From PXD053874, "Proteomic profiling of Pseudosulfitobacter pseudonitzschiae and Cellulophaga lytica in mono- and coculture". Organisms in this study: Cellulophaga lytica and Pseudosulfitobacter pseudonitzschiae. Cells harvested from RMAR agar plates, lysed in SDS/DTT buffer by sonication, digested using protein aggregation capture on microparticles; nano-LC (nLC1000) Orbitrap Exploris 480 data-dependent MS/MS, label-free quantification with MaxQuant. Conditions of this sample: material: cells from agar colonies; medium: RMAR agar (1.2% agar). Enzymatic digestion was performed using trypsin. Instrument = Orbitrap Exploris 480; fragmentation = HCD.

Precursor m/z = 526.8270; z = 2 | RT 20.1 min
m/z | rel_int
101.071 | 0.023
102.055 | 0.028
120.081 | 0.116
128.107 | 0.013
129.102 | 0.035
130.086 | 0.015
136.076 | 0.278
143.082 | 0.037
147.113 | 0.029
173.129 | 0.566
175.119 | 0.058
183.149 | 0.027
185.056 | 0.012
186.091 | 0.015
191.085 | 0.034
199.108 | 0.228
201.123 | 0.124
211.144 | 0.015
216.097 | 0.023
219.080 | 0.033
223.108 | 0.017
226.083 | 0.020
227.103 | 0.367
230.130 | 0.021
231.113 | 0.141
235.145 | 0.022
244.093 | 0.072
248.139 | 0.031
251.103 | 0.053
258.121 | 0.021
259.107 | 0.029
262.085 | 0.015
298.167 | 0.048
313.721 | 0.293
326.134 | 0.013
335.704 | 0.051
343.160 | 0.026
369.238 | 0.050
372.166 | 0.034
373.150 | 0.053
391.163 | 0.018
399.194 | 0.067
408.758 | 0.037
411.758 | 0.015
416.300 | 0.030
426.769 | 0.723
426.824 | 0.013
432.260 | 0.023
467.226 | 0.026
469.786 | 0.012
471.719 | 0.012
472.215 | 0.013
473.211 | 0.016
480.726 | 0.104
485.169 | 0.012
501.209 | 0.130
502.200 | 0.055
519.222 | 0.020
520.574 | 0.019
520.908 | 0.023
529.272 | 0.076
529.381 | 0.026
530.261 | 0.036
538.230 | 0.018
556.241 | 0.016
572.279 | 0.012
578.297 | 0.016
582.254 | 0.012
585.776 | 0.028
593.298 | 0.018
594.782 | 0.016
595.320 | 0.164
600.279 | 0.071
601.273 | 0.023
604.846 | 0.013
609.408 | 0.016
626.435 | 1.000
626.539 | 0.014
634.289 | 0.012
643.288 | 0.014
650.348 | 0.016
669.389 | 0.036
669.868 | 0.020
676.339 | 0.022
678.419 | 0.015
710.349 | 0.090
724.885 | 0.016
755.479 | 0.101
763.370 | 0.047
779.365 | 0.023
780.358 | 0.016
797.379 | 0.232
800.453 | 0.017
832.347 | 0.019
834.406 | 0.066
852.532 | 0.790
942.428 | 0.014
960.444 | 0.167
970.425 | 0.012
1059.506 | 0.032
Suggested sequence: SIPEPILKR
Confidence: 99%
Modified residues: none
Molecular formula: C48H85N13O13
Share of listed intensity explained: 57%
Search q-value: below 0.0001
Source protein: RmuC-domain protein (Celly_0157, F0RGG7)
Position in protein: 427-435
Neutral mass: 1051.639 Da
Identified fragments: {"102.055": "imm E", "173.129": "a2+", "175.119": "y1+", "183.149": "int. IP-CO", "199.108": "int. PE-CO", "201.123": "b2+", "211.144": "int. IP", "227.103": "int. PE", "313.721": "y5++", "369.238": "y6-H2O++", "416.300": "y3+", "426.769": "y7++", "529.381": "y4+", "609.408": "y5-NH3+", "626.435": "y5+", "678.419": "int. PEPILK", "755.479": "y6+", "852.532": "y7+"}
Looks chimeric with: QFNEVYSDYREK (3+), giving y1+ 147.113, y3+ 432.260, b4+ 519.222, y4+ 595.320, y5+ 710.349, y6+ 797.379, y7+ 960.444, y8+ 1059.506